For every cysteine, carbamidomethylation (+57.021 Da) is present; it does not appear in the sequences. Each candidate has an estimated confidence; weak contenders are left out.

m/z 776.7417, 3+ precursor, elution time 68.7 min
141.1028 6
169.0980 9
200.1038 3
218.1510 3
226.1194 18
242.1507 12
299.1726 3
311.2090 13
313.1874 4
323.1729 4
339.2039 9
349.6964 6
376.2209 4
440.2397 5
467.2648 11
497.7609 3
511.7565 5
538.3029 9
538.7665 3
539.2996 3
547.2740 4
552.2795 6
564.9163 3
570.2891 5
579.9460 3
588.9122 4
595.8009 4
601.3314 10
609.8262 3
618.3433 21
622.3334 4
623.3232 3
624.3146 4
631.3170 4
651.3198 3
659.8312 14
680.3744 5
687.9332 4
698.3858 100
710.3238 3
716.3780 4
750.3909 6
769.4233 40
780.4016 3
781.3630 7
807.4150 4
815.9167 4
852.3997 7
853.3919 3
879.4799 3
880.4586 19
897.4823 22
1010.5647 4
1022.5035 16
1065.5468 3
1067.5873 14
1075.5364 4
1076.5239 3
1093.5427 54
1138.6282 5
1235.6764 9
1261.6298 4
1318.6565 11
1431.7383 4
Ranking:
* LQAATHQGSGAAPAGIQAPPQSAAK	firm, 99%
PTMs: none; Molecular formula: C99H162N32O33; Monoisotopic mass: 2327.1982 Da; Matched intensity: 89%; Protein's organism: Homo sapiens; Precursor neutral mass: 2327.203 Da
Fragment assignments: 218.1510: y2 +AK; 376.2209: y4 +SA; 601.3314: y6 +PQ; 698.3858: y7 +P; 349.6964: y7++; 769.4233: y8 +A; 897.4823: y9 +Q; 1010.5647: y10 +I; 1067.5873: y11 +G; 1138.6282: y12 +A; 1235.6764: y13 +P; 618.3433: y13++; 242.1507: b2 +LQ; 313.1874: b3 +A; 622.3334: b6 +ATH; 750.3909: b7 +Q; 807.4150: b8 +G; 1022.5035: b11 +SGA; 511.7565: b11++; 1093.5427: b12 +A; 547.2740: b12++; 595.8009: b13++ +P; 1261.6298: b14 +A; 631.3170: b14++; 1318.6565: b15 +G; 659.8312: b15++; 1431.7383: b16 +I; 716.3780: b16++; 780.4016: b17++ +Q; 815.9167: b18++ +A; 680.3744: y7-H2O; 880.4586: y9-NH3; 440.2397: y9-H2O++; 609.8262: y13-NH3++; 467.2648: b5-H2O; 1075.5364: b12-H2O; 1076.5239: b12-NH3; 538.7665: b12-NH3++; 651.3198: b15-NH3++; 1065.5468: a12; 141.1028: internal-AP-CO; 169.0980: internal-AP; 200.1038: internal-QA; 226.1194: internal-PQ; 299.1726: internal-GIQ; 323.1729: internal-PPQ; 339.2039: internal-PAGI; 538.3029: internal-PAGIQA; 552.2795: internal-PPQSAA

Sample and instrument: Origin (species): Homo sapiens. Peptide fragmentation: HCD.